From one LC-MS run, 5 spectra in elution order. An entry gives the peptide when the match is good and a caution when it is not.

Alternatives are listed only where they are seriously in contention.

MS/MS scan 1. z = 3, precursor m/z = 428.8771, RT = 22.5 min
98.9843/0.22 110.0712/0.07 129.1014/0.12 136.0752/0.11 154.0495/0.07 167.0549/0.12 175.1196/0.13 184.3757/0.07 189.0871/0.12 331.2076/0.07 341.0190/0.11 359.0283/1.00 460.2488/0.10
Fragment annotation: 175.1196 (y1), 331.2076 (y3), 460.2488 (y4), 189.0871 (a2)
Putative peptide: DTAGGGPATPEGVR (prob. 60%)

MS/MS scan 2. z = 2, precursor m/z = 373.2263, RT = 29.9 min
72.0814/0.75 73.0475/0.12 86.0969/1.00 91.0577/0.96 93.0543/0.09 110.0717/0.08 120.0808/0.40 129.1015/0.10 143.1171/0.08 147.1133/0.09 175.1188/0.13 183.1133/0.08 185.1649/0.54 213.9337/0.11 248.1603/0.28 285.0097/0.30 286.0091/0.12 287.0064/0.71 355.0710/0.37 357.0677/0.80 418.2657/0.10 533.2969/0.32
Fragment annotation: 147.1133 (y1), 248.1603 (y2), 418.2657 (y4), 533.2969 (y5), 129.1015 (y1-H2O), 185.1649 (a2), 72.0814 (V immonium), 86.0969 (L/I immonium)
Putative peptide: VIDGLTK (prob. 80%)

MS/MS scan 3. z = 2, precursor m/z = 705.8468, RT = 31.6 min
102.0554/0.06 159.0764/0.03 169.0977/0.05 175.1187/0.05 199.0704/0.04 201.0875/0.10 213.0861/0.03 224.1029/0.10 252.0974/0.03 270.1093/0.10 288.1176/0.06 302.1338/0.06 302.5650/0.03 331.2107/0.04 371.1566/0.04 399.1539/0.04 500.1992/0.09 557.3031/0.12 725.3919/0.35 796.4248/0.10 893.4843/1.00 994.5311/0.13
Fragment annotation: 175.1187 (y1), 725.3919 (y5), 213.0861 (b2), 102.0554 (E immonium)
Putative peptide: DPDEKTRWAHR (prob. 35%)

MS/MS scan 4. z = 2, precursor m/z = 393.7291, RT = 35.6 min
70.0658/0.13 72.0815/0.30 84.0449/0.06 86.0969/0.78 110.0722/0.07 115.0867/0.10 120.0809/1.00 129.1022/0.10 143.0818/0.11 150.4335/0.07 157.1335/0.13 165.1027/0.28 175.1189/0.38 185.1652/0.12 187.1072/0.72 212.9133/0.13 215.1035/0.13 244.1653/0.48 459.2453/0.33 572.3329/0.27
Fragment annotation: no assignments
Putative peptide: unknown

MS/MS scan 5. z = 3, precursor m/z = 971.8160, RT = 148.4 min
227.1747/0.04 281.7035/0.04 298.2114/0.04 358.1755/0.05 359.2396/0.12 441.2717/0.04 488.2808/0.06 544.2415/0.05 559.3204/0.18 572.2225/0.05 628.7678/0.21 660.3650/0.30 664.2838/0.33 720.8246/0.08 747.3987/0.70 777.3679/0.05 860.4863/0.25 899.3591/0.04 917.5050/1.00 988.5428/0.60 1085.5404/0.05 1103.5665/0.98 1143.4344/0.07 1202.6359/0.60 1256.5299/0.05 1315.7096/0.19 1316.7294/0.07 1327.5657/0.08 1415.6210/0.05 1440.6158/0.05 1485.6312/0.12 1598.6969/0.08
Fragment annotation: no assignments
Putative peptide: unknown

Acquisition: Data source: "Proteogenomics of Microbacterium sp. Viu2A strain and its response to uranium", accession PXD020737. The sample was obtained from Microbacterium sp. Shotgun proteomics of the bacterium Microbacterium sp. Viu2A exposed to 10 µM uranyl nitrate versus an unexposed control. Cells were sampled 30 min, 4 h and 24 h after exposure, and proteins were identified against a database derived from the strain's complete genome. The sample: strain: Viu2A. For digestion, trypsin was used. Which instrument? Q Exactive HF.